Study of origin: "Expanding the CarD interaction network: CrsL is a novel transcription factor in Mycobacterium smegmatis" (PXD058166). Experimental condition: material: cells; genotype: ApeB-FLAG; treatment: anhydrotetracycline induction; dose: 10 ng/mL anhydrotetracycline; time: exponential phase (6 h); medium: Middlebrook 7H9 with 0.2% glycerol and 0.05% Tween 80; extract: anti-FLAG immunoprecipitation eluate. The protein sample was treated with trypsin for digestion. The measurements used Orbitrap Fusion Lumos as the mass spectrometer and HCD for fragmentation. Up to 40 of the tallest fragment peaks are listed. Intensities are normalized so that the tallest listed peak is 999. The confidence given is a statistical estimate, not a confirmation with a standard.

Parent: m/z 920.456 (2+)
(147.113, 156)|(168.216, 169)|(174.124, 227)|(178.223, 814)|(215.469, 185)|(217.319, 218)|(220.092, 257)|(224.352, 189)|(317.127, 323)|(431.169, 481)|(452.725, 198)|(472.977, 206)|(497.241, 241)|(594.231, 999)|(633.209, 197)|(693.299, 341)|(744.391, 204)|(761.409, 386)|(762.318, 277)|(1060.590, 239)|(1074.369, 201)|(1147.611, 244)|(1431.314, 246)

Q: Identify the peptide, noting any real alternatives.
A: [+57.0215]-VC[+57.0215]NYVSWIKQTIASN - 90%

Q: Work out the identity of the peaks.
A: 220.092: y2, 761.409: y7, 1147.611: y10, 317.127: b2, 431.169: b3, 594.231: b4, 693.299: b5, 744.391: y7-NH3, 762.318: b6-H2O